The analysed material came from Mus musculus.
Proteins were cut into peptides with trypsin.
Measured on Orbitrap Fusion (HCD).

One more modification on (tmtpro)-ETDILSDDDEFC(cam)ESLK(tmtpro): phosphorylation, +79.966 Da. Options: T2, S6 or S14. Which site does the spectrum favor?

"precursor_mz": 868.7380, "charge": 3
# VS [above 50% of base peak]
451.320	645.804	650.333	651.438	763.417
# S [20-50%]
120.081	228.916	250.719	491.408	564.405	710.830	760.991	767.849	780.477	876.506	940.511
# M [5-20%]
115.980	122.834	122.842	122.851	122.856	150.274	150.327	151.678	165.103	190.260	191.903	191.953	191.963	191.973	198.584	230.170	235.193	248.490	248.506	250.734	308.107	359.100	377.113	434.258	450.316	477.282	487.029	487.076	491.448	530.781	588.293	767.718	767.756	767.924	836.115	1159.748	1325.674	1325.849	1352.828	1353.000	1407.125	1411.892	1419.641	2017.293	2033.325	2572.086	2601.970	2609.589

Supporting ion data: b3 at 650.333, b4 at 763.417 and b5 at 876.506. Fit: S6, not T2. What is seen for y3 at 651.438, y4 at 780.477 and y5 at 940.511 fits S6 and does not fit S14. (tmtpro)-ETDILS(ph)DDDEFC(cam)ESLK(tmtpro), modified at S6.

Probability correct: 99%
What each peak is: 120.081 [immonium F]; 359.100 [internal C(cam)ES-H2O]; 377.113 [internal C(cam)ES]; 434.258 [b1]; 451.320 [y1]; 564.405 [y2]; 650.333 [b3]; 651.438 [y3]; 763.417 [b4]; 780.477 [y4]; 876.506 [b5]; 940.511 [y5]; 1419.641 [b10-H3PO4]